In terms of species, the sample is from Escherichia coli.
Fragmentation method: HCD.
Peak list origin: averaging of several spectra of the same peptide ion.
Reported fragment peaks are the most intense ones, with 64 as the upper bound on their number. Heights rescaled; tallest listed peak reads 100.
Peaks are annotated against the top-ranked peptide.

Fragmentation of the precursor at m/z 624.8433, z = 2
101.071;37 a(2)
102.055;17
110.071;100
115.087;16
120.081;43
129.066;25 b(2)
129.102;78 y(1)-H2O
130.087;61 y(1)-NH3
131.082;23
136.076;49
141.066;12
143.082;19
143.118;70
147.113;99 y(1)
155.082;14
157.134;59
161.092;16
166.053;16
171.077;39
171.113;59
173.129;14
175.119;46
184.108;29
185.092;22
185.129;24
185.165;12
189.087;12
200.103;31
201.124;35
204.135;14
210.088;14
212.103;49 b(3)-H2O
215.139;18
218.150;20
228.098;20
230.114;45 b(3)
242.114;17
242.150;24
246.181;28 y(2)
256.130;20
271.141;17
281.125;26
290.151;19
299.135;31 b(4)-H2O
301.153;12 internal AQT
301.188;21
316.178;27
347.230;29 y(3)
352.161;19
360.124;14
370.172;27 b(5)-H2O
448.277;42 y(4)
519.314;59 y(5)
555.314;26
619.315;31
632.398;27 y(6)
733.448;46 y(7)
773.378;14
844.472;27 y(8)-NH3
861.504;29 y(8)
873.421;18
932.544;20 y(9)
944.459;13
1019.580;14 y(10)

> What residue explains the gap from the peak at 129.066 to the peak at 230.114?
The observed gap, 101.048, agrees with the residue mass of threonine (T), 101.048.

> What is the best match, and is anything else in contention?
AGTSAQTIATTVK - near certain, 99%

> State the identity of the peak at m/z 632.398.
It is y(6) at m/z 632.398: the last 6 residues (IATTVK), charge 1+.